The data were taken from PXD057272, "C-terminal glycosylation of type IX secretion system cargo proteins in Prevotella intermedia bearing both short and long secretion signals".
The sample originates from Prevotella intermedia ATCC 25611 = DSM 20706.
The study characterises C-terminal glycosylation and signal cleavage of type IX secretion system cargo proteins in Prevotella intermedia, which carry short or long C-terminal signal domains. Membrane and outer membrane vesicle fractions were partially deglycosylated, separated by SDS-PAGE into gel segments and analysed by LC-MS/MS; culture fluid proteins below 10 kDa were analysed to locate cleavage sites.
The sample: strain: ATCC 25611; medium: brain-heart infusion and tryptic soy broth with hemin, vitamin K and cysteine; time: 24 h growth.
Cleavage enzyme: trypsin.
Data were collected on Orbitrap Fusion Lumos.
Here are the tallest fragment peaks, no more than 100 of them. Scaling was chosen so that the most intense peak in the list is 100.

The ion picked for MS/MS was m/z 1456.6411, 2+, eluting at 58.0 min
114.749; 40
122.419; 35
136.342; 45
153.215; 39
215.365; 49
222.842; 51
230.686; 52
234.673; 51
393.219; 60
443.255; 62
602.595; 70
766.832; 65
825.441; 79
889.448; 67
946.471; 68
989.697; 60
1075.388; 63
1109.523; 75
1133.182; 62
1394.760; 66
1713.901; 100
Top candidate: YFDC(cam)DM(ox)NLVDWLSQYGPGNEVVM(ox)K
Match probability: 60%
Ions assigned: {"y3": 393.219, "y8": 889.448, "y9": 946.471, "b8": 1075.388, "y10": 1109.523}